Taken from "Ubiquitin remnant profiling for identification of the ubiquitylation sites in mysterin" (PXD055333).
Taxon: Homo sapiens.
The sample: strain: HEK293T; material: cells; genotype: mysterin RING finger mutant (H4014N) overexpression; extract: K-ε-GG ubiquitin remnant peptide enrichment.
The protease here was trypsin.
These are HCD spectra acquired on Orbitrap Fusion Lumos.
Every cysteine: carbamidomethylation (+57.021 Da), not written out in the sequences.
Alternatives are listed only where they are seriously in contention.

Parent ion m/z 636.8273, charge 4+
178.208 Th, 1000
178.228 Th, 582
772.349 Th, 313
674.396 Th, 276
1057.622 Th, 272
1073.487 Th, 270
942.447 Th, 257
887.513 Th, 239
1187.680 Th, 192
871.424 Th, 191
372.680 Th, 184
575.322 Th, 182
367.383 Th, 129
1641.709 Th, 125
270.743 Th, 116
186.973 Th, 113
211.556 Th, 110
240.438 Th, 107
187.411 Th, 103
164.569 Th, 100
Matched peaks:
  575.322 y4
  674.396 y5 +V
  887.513 y7 +NV
  1057.622 y9 +GL
  772.349 b7
  871.424 b8 +V
  942.447 b9 +A
  1073.487 b10 +M
Suggested sequence: YMHSGPVVAMVWEGLNVVK(gg)TGR (confidence 90%)
PTMs: a diglycine remnant of ubiquitin on K19 | Elemental formula: C113H178N32O31S2 | Precursor mass error: +0.9 ppm | Matched intensity: 41% | Backbone bonds with an ion: 8 of 21 | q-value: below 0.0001 | Measured neutral mass: 2543.280 Da